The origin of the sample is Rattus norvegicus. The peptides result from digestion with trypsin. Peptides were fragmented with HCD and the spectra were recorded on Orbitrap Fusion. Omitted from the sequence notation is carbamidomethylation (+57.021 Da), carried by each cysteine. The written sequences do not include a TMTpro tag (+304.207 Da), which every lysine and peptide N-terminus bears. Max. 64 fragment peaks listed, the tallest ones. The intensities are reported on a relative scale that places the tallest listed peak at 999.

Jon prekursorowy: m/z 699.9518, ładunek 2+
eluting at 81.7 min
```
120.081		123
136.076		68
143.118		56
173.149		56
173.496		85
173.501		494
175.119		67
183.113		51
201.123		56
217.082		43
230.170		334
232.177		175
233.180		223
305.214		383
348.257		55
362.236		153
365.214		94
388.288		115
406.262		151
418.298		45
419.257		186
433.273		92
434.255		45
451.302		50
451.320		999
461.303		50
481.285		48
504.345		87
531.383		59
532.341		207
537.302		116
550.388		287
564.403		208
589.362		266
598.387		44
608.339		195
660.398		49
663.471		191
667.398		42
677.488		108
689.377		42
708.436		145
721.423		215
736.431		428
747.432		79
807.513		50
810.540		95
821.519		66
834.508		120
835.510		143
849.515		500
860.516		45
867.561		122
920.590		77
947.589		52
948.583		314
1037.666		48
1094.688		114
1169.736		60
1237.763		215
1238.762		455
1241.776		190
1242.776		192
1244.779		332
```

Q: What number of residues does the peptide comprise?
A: The peptide has 7 residues.

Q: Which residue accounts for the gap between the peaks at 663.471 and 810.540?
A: Delta = 147.069; match: phenylalanine (F) (residue mass 147.068).

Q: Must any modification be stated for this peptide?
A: Modifications to report: none.

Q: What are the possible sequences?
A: GVQFVIK
P(correct): 99%

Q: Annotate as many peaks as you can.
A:
ion	m/z
y1 +K	451.320
y2 +I	564.403
y3 +V	663.471
y4 +F	810.540
y6 +VQ	1037.666
b1 +G	362.236
b2 +V	461.303
b3 +Q	589.362
b4 +F	736.431
b6 +VI	948.583
a4	708.436
a6	920.590
imm. F	120.081
whole tag	305.214

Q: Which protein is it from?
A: BPI fold containing family A, member 5 (Bpifa5, A0A8I6AKM9), residues 287 to 293.